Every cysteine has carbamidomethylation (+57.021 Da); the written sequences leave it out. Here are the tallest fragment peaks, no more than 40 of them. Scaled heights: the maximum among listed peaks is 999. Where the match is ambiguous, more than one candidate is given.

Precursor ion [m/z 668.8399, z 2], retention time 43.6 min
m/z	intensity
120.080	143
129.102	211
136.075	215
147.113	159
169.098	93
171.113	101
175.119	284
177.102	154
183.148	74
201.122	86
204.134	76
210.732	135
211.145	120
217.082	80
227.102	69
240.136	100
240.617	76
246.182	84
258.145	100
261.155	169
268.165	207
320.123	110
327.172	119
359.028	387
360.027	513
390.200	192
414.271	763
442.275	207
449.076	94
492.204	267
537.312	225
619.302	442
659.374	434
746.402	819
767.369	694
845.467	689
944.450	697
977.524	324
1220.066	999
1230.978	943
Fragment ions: 147.11 [y1 +K] | 204.13 [y2 +G] | 261.16 [y3 +G] | 390.20 [y4 +E] | 659.37 [y7 +GLV] | 746.40 [y8 +S] | 845.47 [y9 +V] | 320.12 [b3 +GFD] | 492.20 [b5 +TA] | 129.10 [y1-18] | 177.10 [a2] | 240.14 [internal-AVS-18] | 258.15 [internal-AVS] | 120.08 [immonium F]
Matches:
* GFDTAVSGLVEGGK | firm
Formula: C58H93N15O21
Monoisotopic mass: 1335.6670 Da
Intensity explained: 31%
Bonds covered: 8 of 13
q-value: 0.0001
From protein: peptidylprolyl isomerase (CHLRE_01g012150v5, A0A2K3E5I4)
Location: 74-87
Species: Chlamydomonas reinhardtii
Observed mass: 1335.665 Da
Residues whose order the peaks leave open: G1-D3, T4-A5, G8-V10

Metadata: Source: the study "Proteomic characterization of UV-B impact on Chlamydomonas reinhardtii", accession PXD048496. Sampled organism(s): Chlamydomonas reinhardtii. Conditions of this sample: material: cells, membrane-enriched pellet; treatment: control (UV-B blocked); time: 16 h; medium: High Salt Medium. Protease for the digest: trypsin. What were the spectra measured on? Q Exactive HF.